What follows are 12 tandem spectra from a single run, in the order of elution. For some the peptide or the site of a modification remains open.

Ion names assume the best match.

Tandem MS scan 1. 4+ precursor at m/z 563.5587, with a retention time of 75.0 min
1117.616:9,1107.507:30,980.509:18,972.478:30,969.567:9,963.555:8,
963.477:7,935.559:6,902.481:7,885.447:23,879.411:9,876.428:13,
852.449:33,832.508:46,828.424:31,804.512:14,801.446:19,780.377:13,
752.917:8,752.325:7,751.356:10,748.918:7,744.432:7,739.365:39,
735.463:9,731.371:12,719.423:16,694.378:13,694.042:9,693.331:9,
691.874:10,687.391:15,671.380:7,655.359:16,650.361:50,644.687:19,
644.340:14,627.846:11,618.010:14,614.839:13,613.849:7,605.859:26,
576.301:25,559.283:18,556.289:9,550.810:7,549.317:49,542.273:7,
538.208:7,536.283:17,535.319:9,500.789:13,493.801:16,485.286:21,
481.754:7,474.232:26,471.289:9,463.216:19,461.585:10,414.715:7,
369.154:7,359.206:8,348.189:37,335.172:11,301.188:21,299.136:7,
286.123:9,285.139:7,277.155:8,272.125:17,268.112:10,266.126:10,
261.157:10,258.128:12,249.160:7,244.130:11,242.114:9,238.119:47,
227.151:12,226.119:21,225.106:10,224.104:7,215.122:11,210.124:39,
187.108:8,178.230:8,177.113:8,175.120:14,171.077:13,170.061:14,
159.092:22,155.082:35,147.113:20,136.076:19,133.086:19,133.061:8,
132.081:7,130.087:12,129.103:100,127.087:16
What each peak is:
  147.11 y1 +K
  261.16 y2 +N
  348.19 y3 +S
  463.22 y4 +D
  576.30 y5 +L
  739.37 y6 +Y
  852.45 y7 +L
  980.51 y8 +Q
  559.28 y9^2+ +H
  618.01 y16^3+
  650.36 y17^3+ +P
  694.04 y18^3+ +M
  129.10 y1-H2O
  130.09 y1-NH3
  244.13 y2-NH3
  963.48 y8-NH3
  481.75 y8-H2O^2+
  285.14 b2-H2O
  286.12 b2-NH3
  1117.62 b10-NH3
  627.85 b11-NH3^2+
  691.87 b12-NH3^2+
  542.27 internal HQLY
  136.08 immonium Y
  694.38 y18^3+ isotope
Match: [+43.0058]-KMPPRVPTAIHQLYLDSNK (fairly confident, 85%) / none of these (doubtful, 15%)
Modified residues: carbamylation on the N-terminus | Calculated monoisotopic mass: 2250.1943 Da | Precursor mass error: +5.1 ppm | From protein: Prolargin (PRELP, P51888)

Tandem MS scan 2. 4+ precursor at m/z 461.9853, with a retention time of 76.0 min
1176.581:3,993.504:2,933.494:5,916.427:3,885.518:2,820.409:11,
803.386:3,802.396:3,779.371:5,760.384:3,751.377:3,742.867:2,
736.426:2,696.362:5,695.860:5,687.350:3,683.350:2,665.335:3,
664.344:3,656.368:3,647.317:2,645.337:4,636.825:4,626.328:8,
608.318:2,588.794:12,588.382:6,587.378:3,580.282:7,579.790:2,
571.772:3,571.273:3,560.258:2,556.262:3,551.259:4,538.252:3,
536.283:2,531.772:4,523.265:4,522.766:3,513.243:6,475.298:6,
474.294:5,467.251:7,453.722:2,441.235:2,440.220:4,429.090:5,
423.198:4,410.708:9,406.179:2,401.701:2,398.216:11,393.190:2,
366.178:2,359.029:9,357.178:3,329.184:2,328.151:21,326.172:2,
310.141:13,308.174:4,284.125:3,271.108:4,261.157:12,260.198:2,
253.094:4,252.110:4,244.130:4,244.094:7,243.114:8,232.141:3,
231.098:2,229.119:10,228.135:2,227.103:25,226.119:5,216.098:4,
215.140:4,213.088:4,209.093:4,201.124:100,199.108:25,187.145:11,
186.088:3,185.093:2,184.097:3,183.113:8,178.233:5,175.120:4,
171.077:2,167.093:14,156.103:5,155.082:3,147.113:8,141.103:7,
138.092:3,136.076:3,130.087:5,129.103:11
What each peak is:
  147.11 y1 +K
  261.16 y2 +N
  398.22 y3 +H
  513.24 y4 +D
  626.33 y5 +L
  820.41 y6 +H[+57.0215]
  410.71 y6^2+
  933.49 y7 +L
  467.25 y7^2+
  531.77 y8^2+ +E
  1176.58 y9 +N
  588.79 y9^2+
  645.34 y10^2+ +L
  695.86 y11^2+ +T
  760.38 y12^2+ +E
  229.12 b2 +DL
  326.17 b3 +P
  556.26 b5 +ET
  129.10 y1-H2O
  130.09 y1-NH3
  244.13 y2-NH3
  608.32 y5-H2O
  802.40 y6-H2O
  803.39 y6-NH3
  401.70 y6-H2O^2+
  522.77 y8-H2O^2+
  579.79 y9-H2O^2+
  580.28 y9-NH3^2+
  636.83 y10-NH3^2+
  687.35 y11-NH3^2+
  751.38 y12-H2O^2+
  538.25 b5-H2O
  201.12 a2
  187.15 internal TL-CO
  199.11 internal PE-CO
  209.09 internal PE-H2O
  213.09 internal ET-H2O
  215.14 internal TL
  216.10 internal NE-CO
  227.10 internal PE
  228.14 internal LN
  231.10 internal ET
  244.09 internal NE
  252.11 internal HN
  253.09 internal DH
  308.17 internal LH[+57.0215]
  310.14 internal PET-H2O
  328.15 internal PET
  329.18 internal TLN
  357.18 internal LNE
  366.18 internal LDH
  423.20 internal H[+57.0215]LD
  441.24 internal LPET
  536.28 internal LH[+57.0215]LD
  551.26 internal NELH[+57.0215]
  560.26 internal H[+57.0215]LDH
  523.27 y8-H2O^2+ isotope
  696.36 y11^2+ isotope
Match: DLPETLNELH[+57.0215]LDHNK (leaning, 75%) / none of these (doubtful, 25%)

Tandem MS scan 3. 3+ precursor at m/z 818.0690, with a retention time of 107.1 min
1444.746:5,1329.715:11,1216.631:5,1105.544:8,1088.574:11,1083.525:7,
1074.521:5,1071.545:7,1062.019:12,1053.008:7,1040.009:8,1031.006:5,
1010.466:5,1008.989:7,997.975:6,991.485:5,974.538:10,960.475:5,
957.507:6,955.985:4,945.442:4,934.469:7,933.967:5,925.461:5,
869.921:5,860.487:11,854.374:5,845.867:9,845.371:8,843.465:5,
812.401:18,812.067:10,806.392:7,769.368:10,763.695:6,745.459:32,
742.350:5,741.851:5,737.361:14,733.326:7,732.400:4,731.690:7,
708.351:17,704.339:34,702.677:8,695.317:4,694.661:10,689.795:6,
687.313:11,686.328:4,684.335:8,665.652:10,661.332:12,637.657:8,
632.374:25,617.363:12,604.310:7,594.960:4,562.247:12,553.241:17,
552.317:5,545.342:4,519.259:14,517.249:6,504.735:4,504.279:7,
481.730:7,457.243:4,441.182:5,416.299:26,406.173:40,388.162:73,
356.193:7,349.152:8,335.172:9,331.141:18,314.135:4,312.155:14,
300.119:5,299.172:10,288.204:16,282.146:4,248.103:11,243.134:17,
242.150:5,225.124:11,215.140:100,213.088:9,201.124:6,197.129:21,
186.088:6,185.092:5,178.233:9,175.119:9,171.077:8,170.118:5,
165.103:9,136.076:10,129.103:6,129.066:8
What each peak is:
  416.30 y3 +LRK
  545.34 y4 +E
  632.37 y5 +S
  745.46 y6 +I
  860.49 y7 +D
  974.54 y8 +N
  1088.57 y9 +N
  1216.63 y10 +Q
  1329.72 y11 +L
  741.85 y12^2+ +D[+37.9469]
  955.99 y16^2+
  1062.02 y18^2+ +PD
  708.35 y18^3+
  1105.54 y19^2+ +S
  737.36 y19^3+
  243.13 b2 +EI
  129.10 y1-H2O
  843.47 y7-NH3
  957.51 y8-NH3
  1071.55 y9-NH3
  1053.01 y18-H2O^2+
  225.12 b2-H2O
  312.16 b3-H2O
  215.14 a2
  812.07 parent-H2O^3+
  812.40 parent-NH3^3+
  300.12 internal SPD
  314.14 internal PDT
  356.19 internal LQN
  742.35 y12^2+ isotope
Match: EISPDTTLLDLQNNDISELRK with a calcium ion in place of two protons (+37.947 Da); the site is not settled (fairly confident, 90%)
From protein: Biglycan (BGN, P21810)

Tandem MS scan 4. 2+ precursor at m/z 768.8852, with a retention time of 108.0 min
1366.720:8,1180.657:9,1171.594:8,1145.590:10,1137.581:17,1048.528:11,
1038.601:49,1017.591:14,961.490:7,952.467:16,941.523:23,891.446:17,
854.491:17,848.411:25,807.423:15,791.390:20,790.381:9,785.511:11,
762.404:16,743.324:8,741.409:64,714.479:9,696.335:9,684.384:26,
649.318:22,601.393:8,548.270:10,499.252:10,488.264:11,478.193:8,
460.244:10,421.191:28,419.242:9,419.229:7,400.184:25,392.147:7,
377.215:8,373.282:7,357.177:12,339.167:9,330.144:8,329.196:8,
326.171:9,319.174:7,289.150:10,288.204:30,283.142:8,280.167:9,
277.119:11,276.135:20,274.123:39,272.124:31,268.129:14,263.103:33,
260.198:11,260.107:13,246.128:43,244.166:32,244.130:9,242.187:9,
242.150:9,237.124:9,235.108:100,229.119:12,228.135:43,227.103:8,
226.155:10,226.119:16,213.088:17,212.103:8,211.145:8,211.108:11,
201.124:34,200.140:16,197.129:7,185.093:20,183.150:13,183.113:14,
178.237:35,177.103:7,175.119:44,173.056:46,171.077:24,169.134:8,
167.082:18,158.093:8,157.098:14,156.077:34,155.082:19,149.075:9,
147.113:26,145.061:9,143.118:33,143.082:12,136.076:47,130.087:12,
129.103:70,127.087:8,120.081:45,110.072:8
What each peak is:
  147.11 y1 +K
  419.23 y4 +NSA
  548.27 y5 +E
  649.32 y6 +T
  762.40 y7 +I
  891.45 y8 +E
  1137.58 y10 +VF
  173.06 b1 +[+43.0058]-E
  272.12 b2 +V
  400.18 b3 +Q
  499.25 b4 +V
  129.10 y1-H2O
  130.09 y1-NH3
  200.14 y2-H2O
  201.12 y2-NH3
  145.06 a1
  244.13 a2
  120.08 immonium F
Match: [+43.0058]-EVQVFEITENSAK (fairly confident, 90%)
Modified residues: carbamylation on the N-terminus | Calculated monoisotopic mass: 1535.7468 Da | Precursor mass error: +5.9 ppm | From protein: Collagen alpha-3(VI) chain (COL6A3, P12111)

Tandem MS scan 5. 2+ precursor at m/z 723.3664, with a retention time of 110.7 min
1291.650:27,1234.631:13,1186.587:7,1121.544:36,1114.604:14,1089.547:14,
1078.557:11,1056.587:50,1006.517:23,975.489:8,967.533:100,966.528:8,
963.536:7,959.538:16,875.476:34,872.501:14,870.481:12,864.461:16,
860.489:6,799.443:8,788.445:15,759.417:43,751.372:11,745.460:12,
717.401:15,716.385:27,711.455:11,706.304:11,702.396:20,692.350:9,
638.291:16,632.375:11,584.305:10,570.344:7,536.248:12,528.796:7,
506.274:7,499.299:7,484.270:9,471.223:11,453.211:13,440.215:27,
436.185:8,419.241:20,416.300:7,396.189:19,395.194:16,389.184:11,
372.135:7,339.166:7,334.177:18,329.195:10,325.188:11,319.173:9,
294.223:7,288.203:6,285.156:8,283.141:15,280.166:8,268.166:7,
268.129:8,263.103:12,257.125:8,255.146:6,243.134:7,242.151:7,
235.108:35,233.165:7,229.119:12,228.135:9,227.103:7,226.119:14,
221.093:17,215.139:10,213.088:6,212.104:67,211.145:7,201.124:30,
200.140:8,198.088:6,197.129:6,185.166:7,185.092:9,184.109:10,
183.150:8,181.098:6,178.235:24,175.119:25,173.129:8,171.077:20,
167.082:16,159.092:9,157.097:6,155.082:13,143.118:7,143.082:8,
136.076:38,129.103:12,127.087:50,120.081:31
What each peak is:
  175.12 y1 +R
  329.20 y3 +GP
  499.30 y5 +GL
  717.40 y7 +FA
  788.45 y8 +A
  875.48 y9 +S
  1006.52 y10 +M
  1121.54 y11 +D
  1234.63 y12 +I
  1291.65 y13 +G
  155.08 b2 +GP
  212.10 b3 +G
  325.19 b4 +I
  440.22 b5 +D
  255.15 y2-NH3
  127.09 a2
  184.11 a3
  228.14 internal GLG
  242.15 internal AGL
  268.17 internal PGI
  120.08 immonium F
Match: GPGIDMSAFAGLGPR (confident, 99%)
Modified residues: none | Calculated monoisotopic mass: 1444.7133 Da | Precursor mass error: +3.4 ppm | From protein: Collagen alpha-1(II) chain (COL2A1, P02458)

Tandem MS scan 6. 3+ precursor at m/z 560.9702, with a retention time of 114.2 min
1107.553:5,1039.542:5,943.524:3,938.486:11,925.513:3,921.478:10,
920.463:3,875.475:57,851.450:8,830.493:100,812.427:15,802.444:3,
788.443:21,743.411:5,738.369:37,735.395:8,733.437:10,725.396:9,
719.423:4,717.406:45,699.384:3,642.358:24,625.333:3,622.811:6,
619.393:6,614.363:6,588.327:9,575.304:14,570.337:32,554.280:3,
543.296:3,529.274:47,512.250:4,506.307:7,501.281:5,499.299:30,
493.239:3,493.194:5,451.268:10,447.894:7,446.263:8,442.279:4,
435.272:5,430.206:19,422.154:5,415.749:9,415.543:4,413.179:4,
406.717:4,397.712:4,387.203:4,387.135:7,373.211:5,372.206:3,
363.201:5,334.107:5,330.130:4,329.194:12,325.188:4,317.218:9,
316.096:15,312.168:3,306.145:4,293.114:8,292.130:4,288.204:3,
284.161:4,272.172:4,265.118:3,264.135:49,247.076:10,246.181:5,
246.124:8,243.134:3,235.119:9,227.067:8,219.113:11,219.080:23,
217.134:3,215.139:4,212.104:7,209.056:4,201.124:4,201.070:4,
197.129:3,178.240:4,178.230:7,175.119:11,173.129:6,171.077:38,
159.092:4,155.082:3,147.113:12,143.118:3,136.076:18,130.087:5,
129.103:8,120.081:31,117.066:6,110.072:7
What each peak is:
  147.11 y1 +K
  246.18 y2 +V
  317.22 y3 +A
  446.26 y4 +E
  575.30 y5 +E
  738.37 y6 +Y
  851.45 y7 +L
  938.49 y8 +S
  1039.54 y9 +T
  430.21 b3 +[+43.0058]-RTE
  529.27 b4 +V
  642.36 b5 +L
  743.41 b6 +T
  372.21 b6^2+
  943.52 b8 +SL
  129.10 y1-H2O
  130.09 y1-NH3
  413.18 b3-NH3
  512.25 b4-NH3
  625.33 b5-NH3
  725.40 b6-H2O
  363.20 b6-H2O^2+
  812.43 b7-H2O
  406.72 b7-H2O^2+
  925.51 b8-H2O
  501.28 a4
  614.36 a5
  330.13 internal EEA
  422.15 internal YEE
  493.19 internal YEEA
  136.08 immonium Y
Match: [+43.0058]-RTEVLTSLYEEAVK (leaning, 80%) / none of these (doubtful, 20%)

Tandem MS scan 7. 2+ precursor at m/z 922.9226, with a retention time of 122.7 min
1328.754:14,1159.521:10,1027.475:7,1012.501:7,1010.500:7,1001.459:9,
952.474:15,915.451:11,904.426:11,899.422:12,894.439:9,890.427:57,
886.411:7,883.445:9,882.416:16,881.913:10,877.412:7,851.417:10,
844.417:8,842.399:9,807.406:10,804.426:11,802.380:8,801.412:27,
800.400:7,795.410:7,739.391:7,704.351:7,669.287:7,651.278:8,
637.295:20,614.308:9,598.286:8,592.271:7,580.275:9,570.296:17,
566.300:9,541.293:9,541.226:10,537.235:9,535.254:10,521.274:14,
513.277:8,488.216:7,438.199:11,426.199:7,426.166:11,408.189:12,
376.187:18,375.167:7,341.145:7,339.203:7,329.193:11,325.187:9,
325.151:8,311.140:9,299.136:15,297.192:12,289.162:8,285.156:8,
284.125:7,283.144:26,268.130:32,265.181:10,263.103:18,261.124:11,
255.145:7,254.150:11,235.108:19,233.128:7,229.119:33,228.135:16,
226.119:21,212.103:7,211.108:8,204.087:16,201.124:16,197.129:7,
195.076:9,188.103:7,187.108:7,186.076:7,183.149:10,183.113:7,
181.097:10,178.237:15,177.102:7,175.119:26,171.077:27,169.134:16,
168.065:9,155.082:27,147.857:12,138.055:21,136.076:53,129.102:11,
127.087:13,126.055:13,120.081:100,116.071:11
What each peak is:
  265.18 y2 +NK[+4.0251]
  541.29 y4 +FE
  704.35 y5 +Y
  801.41 y6 +P
  915.45 y7 +N
  1159.52 y9 +DE
  229.12 b2 +ID
  376.19 b3 +F
  1027.48 y8-NH3
  211.11 b2-H2O
  201.12 a2
  341.15 internal ENP
  375.17 internal NPY
  426.17 internal DFY
  537.24 internal PYFE
  651.28 internal PYFEN
  120.08 immonium F
  136.08 immonium Y
Match: IDFYFDENPYFENK[+4.0251] (fairly confident, 95%)
Modified residues: a SILAC label on K14 | Calculated monoisotopic mass: 1843.8243 Da | Precursor mass error: +3.4 ppm

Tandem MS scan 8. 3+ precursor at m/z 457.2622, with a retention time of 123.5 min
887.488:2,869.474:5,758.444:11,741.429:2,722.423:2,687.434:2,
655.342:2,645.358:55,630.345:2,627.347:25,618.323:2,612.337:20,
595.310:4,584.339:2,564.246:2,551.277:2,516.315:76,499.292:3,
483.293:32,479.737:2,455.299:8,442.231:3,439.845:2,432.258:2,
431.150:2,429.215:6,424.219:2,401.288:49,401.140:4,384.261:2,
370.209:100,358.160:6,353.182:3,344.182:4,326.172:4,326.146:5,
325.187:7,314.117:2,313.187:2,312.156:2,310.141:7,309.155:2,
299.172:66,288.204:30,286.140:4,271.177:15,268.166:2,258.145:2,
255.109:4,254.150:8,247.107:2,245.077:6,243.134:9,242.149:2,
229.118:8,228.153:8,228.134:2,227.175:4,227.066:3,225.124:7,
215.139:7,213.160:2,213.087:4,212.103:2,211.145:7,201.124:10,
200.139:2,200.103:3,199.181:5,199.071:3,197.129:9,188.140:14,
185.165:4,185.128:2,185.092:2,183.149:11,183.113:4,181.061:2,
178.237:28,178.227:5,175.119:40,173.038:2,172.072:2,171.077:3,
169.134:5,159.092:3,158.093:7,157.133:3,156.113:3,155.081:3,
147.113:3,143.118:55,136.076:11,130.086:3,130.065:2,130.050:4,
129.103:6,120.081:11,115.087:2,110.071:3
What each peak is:
  175.12 y1 +R
  288.20 y2 +L
  401.29 y3 +L
  516.32 y4 +D
  645.36 y5 +E
  758.44 y6 +L
  887.49 y7 +E
  299.17 b2 +[+57.0215]-IQ
  370.21 b3 +A
  483.29 b4 +I
  612.34 b5 +E
  158.09 y1-NH3
  384.26 y3-NH3
  499.29 y4-NH3
  627.35 y5-H2O
  869.47 y7-H2O
  353.18 b3-NH3
  595.31 b5-NH3
  143.12 a1
  271.18 a2
  455.30 a4
  584.34 a5
  157.13 internal AI-CO
  185.13 internal AI
  199.18 internal LL-CO
  200.10 internal QA
  201.12 internal DL-CO
  215.14 internal IE-CO
  225.12 internal IE-H2O
  227.07 internal ED-H2O
  227.18 internal LL
  229.12 internal DL
  243.13 internal IE
  245.08 internal ED
  313.19 internal QAI
  358.16 internal LED
  442.23 internal QAIE
Match: [+57.0215]-IQAIELEDLLR (leaning, 75%) / none of these (doubtful, 25%)

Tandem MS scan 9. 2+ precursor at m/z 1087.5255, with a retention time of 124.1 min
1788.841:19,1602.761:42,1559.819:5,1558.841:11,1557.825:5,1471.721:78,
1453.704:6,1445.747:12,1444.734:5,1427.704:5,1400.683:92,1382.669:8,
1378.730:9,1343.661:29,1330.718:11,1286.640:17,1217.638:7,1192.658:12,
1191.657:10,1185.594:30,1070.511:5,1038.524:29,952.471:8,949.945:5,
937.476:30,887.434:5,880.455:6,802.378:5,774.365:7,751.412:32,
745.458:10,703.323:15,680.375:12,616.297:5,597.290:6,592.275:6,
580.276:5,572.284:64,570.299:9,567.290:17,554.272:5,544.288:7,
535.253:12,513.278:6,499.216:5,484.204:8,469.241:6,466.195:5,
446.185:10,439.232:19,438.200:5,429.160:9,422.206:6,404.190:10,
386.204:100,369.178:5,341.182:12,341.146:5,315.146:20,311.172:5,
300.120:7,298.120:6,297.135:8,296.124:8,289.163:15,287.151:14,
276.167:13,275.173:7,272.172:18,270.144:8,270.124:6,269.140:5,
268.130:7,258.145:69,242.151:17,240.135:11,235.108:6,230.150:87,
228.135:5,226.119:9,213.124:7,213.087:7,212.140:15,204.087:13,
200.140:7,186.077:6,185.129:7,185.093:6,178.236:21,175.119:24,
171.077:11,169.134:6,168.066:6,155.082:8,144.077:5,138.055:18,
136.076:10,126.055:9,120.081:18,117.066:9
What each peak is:
  175.12 y1 +R
  276.17 y2 +T
  439.23 y3 +Y
  567.29 y4 +Q
  680.38 y5 +L
  751.41 y6 +A
  880.46 y7 +E
  937.48 y8 +G
  1038.52 y9 +T
  1185.59 y10 +F
  1286.64 y11 +T
  1343.66 y12 +G
  1400.68 y13 +G
  1471.72 y14 +A
  1602.76 y15 +M
  1788.84 y16 +W
  258.15 b2 +[+57.0215]-SL
  386.20 b3 +Q
  572.28 b4 +W
  703.32 b5 +M
  774.37 b6 +A
  422.21 y3-NH3
  1382.67 y13-H2O
  1453.70 y14-H2O
  949.95 y17-H2O^2+
  240.14 b2-H2O
  369.18 b3-NH3
  554.27 b4-H2O
  117.07 a1
  230.15 a2
  544.29 a4
  185.13 internal AL
  242.15 internal LQ
  287.15 internal QW-CO
  315.15 internal QW
  446.19 internal QWM
  120.08 immonium F
  136.08 immonium Y
Match: [+57.0215]-SLQWMAGGTFTGEALQYTR (leaning, 75%) / none of these (doubtful, 25%)

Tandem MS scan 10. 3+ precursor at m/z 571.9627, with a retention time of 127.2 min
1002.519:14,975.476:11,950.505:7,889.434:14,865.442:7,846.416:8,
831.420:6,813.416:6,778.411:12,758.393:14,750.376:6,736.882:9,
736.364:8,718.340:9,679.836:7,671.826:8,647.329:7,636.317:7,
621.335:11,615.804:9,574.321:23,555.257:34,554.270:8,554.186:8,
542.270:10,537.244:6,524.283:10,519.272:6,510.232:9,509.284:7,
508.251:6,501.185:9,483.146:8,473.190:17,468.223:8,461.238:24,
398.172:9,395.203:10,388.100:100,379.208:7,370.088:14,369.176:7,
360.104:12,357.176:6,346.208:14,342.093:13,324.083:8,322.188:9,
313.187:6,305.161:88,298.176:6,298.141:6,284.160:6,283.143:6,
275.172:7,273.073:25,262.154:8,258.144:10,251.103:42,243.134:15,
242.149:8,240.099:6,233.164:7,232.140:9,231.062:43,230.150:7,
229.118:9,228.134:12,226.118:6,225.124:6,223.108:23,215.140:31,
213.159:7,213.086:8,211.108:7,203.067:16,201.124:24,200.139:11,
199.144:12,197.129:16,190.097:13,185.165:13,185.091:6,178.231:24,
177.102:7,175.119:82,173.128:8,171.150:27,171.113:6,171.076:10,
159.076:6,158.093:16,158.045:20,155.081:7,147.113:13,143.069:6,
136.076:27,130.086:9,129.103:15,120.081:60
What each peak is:
  147.11 y1 +K
  275.17 y2 +Q
  346.21 y3 +A
  461.24 y4 +D
  574.32 y5 +L
  778.41 y7 +GF
  865.44 y8 +S
  615.80 y11^2+ +TE[+21.9819]L
  679.84 y12^2+ +Q
  243.13 b2 +EL
  129.10 y1-H2O
  130.09 y1-NH3
  258.14 y2-NH3
  225.12 b2-H2O
  718.34 b6-H2O
  831.42 b7-H2O
  975.48 b9-H2O
  215.14 a2
  120.08 immonium F
Match: ELLQTELSGFLDAQK, carrying a sodium ion in place of a proton (+21.982 Da) at an undetermined site (fairly confident, 90%)
From protein: Protein S100-A1 (S100A1, P23297)

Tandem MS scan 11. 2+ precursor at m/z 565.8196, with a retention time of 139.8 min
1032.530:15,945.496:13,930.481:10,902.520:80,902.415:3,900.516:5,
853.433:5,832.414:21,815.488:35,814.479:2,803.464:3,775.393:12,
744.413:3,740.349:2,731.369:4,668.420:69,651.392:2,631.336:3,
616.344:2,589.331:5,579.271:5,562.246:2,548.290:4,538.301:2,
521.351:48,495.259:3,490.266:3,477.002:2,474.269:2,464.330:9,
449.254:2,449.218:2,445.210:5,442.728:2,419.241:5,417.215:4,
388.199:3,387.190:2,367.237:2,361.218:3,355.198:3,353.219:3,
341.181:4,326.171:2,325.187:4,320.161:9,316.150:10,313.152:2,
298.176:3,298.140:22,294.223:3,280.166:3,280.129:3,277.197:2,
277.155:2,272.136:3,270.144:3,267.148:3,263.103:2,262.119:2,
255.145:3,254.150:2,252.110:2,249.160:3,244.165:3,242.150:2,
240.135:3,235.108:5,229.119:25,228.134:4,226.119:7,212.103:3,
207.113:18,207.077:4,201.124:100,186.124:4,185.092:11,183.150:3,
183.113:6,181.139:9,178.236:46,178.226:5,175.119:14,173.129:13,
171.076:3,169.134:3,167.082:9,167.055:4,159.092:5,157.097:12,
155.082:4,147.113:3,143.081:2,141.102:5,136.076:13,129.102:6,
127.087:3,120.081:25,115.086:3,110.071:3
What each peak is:
  181.14 y1 +R[+6.0201]
  294.22 y2 +L
  464.33 y4 +GL
  521.35 y5 +G
  668.42 y6 +F
  815.49 y7 +F
  902.52 y8 +S
  229.12 b2 +DL
  316.15 b3 +S
  277.20 y2-NH3
  651.39 y6-NH3
  298.14 b3-H2O
  445.21 b4-H2O
  201.12 a2
  207.11 internal SF-CO
  228.13 internal GGL
  235.11 internal SF
  262.12 internal FGG
  495.26 internal LSFF
  120.08 immonium F
Match: DLSFFGGLLR[+6.0201] (confident, 99%)
Modified residues: a heavy SILAC label on R10 | Calculated monoisotopic mass: 1129.6227 Da | Precursor mass error: +1.7 ppm | From protein: Prolyl 3-hydroxylase 1 (P3H1, Q32P28)

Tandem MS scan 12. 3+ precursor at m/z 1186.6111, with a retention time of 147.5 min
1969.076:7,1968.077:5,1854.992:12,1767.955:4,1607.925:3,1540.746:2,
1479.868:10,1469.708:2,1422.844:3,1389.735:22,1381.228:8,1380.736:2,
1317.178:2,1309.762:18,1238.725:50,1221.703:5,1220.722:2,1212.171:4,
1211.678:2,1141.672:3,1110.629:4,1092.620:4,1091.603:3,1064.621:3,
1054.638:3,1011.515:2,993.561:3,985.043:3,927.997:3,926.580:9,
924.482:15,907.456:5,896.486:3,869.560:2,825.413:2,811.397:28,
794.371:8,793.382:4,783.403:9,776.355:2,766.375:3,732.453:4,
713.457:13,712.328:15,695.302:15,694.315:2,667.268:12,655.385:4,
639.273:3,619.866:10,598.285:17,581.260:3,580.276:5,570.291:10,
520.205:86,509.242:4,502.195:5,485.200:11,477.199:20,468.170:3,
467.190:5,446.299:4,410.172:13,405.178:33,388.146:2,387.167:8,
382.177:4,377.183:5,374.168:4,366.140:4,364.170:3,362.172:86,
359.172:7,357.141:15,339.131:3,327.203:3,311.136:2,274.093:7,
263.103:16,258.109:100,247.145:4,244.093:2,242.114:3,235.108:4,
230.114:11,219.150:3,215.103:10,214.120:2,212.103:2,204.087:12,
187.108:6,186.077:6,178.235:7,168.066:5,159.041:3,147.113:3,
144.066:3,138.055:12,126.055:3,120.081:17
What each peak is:
  147.11 y1 +K
  446.30 y4 +SLV
  713.46 y7 +PGL
  869.56 y8 +R
  926.58 y9 +G
  1054.64 y10 +Q
  1141.67 y11 +S
  1238.73 y12 +P
  619.87 y12^2+
  1309.76 y13 +A
  655.39 y13^2+
  1422.84 y14 +L
  1479.87 y15 +G
  1607.93 y16 +Q
  1767.96 y17 +C[+57.0215]
  1854.99 y18 +S
  928.00 y18^2+
  1968.08 y19 +I
  1211.68 y23^2+
  1389.74 y27^2+
  159.04 b1 +[+43.0058]-D
  258.11 b2 +V
  405.18 b3 +F
  520.21 b4 +D
  667.27 b5 +F
  1220.72 y12-H2O
  1221.70 y12-NH3
  1380.74 y27-H2O^2+
  1381.23 y27-NH3^2+
  387.17 b3-H2O
  502.20 b4-H2O
  230.11 a2
  377.18 a3
  214.12 internal NV
  219.15 internal VF-CO
  235.11 internal FD-CO
  242.11 internal PGS
  244.09 internal DQ
  247.15 internal VF
  263.10 internal FD
  327.20 internal LNV
  357.14 internal PGSD
  362.17 internal VFD
  388.15 internal GSDQ
  410.17 internal FDF
  485.20 internal PGSDQ
  509.24 internal VFDF
  598.29 internal PGSDQL
  120.08 immonium F
  1212.17 y23^2+ isotope
  1969.08 y19 isotope
Match: [+43.0058]-DVFDFIPGSDQLNVISC[+57.0215]QGLAPSQGRPGLSLVK (fairly confident, 90%)
Modified residues: carbamylation on the N-terminus and carbamidomethylation on C17 | Calculated monoisotopic mass: 3556.7984 Da | Precursor mass error: +3.7 ppm | From protein: Collagen alpha-1(VI) chain (COL6A1, P12109)

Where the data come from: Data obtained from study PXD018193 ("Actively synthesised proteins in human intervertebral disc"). Organism(s): Homo sapiens. Conditions of this sample: material: annulus fibrosus; clinical group: adolescent idiopathic scoliosis (young, non-degenerated); treatment: ex vivo explant culture with heavy arginine and lysine in hypoxia (1% oxygen); time: 7 days; medium: arginine- and lysine-free alpha-MEM with 10% dialysed FBS, Arg6 and Lys4. Enzyme used for proteolysis: trypsin. Spectra were acquired by HCD fragmentation; the instrument was Orbitrap Fusion Lumos.